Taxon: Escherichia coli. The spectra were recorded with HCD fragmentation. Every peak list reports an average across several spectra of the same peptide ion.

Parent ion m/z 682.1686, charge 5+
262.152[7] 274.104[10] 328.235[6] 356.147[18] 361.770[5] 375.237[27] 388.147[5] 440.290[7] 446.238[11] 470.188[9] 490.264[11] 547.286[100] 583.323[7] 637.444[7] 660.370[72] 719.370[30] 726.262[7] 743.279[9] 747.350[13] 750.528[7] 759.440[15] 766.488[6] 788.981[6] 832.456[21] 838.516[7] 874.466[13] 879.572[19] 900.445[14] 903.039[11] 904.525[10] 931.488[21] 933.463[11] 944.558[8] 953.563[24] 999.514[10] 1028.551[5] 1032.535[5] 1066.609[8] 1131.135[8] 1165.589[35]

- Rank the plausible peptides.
  KAKPVLLEPIMKVEVETPEENTGDVIGDLSR [secure, 99%]

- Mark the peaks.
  {"y2": 262.152, "TGD internal": 274.104, "b3": 328.235, "PEE internal": 356.147, "y3": 375.237, "NTGD internal": 388.147, "b8²⁺": 440.290, "PEEN internal": 470.188, "y4": 490.264, "y5": 547.286, "b6": 637.444, "y6": 660.370, "b7": 750.528, "y7": 759.440, "b14²⁺": 788.981, "b15²⁺": 838.516, "y8": 874.466, "b8": 879.572, "b16²⁺": 903.039, "y9": 931.488, "b17-H2O²⁺": 944.558, "b17²⁺": 953.563, "y10": 1032.535, "b19²⁺": 1066.609, "b20²⁺": 1131.135}